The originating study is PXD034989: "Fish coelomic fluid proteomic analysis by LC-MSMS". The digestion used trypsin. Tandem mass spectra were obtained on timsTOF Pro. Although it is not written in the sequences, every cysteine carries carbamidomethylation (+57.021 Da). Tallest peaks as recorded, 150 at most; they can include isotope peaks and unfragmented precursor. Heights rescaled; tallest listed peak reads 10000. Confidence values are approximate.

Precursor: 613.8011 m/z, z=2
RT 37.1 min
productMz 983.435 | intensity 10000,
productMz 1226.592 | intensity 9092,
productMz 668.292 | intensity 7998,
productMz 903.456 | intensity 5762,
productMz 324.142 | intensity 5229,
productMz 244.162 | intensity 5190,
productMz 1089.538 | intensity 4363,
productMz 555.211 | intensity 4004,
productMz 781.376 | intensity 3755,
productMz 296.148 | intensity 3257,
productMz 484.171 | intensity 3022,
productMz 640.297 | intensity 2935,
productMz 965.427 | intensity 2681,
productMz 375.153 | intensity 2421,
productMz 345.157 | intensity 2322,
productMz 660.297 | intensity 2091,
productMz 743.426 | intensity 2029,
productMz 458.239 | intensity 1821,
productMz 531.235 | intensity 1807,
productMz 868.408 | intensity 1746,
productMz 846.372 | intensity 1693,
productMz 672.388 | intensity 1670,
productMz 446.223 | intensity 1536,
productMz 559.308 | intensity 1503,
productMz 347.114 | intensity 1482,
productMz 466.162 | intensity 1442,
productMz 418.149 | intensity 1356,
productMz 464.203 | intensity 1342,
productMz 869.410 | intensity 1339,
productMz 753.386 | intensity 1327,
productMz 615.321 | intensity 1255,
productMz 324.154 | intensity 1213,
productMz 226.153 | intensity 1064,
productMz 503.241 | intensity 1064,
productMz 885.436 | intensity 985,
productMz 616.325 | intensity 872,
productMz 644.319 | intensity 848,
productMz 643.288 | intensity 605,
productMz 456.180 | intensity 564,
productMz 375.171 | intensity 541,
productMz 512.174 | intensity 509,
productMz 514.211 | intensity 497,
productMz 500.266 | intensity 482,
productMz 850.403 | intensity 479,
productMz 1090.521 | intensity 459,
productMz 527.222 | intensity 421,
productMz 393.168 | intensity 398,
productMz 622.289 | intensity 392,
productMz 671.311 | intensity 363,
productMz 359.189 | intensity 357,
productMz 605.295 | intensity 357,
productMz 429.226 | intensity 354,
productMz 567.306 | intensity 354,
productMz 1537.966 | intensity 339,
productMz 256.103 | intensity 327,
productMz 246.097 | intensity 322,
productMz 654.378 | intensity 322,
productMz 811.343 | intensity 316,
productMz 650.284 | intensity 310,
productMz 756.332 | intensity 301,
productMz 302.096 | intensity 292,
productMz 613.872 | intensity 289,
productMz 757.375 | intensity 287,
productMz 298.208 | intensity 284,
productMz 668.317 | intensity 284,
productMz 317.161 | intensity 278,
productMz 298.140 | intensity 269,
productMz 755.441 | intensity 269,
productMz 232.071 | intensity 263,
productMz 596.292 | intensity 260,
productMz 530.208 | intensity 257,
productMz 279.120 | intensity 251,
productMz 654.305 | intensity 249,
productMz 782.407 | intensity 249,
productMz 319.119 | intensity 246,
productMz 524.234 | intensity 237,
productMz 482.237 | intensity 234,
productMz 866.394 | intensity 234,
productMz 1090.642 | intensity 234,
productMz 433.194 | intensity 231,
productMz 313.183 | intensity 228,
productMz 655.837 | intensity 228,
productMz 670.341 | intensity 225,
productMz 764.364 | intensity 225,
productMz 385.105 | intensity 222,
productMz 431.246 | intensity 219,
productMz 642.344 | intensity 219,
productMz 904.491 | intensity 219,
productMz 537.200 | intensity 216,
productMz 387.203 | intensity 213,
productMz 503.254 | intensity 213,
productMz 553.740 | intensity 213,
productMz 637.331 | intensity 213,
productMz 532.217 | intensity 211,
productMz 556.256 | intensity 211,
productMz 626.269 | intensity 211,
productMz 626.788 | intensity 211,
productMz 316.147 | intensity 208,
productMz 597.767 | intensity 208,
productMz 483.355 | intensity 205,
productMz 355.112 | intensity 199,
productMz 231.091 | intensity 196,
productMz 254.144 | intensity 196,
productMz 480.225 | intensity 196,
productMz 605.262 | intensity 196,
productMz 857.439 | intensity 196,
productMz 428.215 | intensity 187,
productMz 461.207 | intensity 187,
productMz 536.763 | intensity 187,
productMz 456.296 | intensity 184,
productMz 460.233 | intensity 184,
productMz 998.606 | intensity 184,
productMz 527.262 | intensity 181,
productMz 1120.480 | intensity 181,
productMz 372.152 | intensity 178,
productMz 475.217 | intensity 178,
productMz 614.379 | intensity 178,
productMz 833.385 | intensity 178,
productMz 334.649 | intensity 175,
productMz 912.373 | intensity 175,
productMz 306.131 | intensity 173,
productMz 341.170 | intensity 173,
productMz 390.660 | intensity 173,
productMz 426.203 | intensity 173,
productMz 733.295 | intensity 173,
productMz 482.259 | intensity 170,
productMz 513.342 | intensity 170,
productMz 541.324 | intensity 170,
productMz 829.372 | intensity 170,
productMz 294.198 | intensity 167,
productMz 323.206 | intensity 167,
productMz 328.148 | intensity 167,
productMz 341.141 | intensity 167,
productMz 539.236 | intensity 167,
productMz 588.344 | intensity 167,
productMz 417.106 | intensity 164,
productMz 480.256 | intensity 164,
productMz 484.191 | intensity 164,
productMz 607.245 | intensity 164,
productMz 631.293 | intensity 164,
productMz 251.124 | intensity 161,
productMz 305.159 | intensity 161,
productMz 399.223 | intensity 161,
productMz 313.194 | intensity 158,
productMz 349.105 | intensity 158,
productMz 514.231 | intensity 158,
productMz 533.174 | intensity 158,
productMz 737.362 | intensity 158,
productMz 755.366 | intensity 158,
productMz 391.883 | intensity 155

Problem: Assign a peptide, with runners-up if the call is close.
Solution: HWCALLSDPK
Confidence in the match: near certain

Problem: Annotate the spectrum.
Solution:
| m/z | ion |
|---|---|
| 244.16 | y2 |
| 359.19 | y3 |
| 446.22 | y4 |
| 559.31 | y5 |
| 672.39 | y6 |
| 743.43 | y7 |
| 903.46 | y8 |
| 1089.54 | y9 |
| 324.14 | b2 |
| 484.17 | b3 |
| 555.21 | b4 |
| 668.29 | b5 |
| 334.65 | b5++ |
| 781.38 | b6 |
| 868.41 | b7 |
| 983.44 | b8 |
| 226.15 | y2-H2O |
| 428.22 | y4-H2O |
| 654.38 | y6-H2O |
| 885.44 | y8-H2O |
| 536.76 | y9-NH3++ |
| 306.13 | b2-H2O |
| 466.16 | b3-H2O |
| 537.20 | b4-H2O |
| 650.28 | b5-H2O |
| 850.40 | b7-H2O |
| 965.43 | b8-H2O |
| 296.15 | a2 |
| 456.18 | a3 |
| 640.30 | a5 |
| 753.39 | a6 |
| 605.30 | p-NH3++ |
| 1226.59 | p |
| 232.07 | int CA |
| 298.14 | int LSD-H2O |
| 316.15 | int LSD |
| 319.12 | int WC-CO |
| 345.16 | int CAL |
| 347.11 | int WC |
| 418.15 | int WCA |
| 458.24 | int CALL |
| 531.24 | int WCAL |
| 869.41 | b7 isotope |

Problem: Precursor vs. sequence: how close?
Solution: With a calculated m/z of 613.8030, the error comes to -3.0 ppm.

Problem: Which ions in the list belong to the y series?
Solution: y2, y3, y4, y5, y6, y7, y8 and y9.

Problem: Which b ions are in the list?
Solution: b2, b3, b4, b5, b6, b7 and b8.